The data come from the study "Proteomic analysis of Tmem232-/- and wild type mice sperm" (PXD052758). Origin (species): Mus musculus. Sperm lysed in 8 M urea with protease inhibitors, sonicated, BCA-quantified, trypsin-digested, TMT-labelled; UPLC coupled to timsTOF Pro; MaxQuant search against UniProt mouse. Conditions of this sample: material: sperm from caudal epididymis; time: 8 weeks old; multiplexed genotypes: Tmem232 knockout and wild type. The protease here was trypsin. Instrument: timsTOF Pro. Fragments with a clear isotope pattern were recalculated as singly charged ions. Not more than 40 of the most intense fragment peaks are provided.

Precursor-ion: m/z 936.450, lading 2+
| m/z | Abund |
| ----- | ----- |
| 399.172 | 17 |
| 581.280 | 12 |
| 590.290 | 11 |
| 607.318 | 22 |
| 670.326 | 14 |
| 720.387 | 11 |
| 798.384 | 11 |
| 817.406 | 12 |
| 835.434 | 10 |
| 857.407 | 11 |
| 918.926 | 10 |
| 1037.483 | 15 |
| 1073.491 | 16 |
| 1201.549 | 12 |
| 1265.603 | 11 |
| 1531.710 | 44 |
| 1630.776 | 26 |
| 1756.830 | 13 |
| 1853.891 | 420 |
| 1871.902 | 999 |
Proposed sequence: QLVHELDEAEYQEIR
Estimated confidence: good, 90%
Not ruled out: n/a
PTMs: none
Molecular formula: C81H126N22O29
Calculated mass: 1870.9061 Da
Share of listed intensity explained: 8%
Backbone bonds with an ion: 4 of 14
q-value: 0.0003
Taxon: Mus musculus
Measured neutral mass: 1870.885 Da
Order taken from the database: Q1-L2, H4-E5, L6-D7, E8-R15
Interpreted peaks: 590.290 -> b5-NH3+; 607.318 -> b5+; 835.434 -> b7+; 1037.483 -> y8+; 1265.603 -> y10+; 1531.710 -> y12+; 1630.776 -> y13+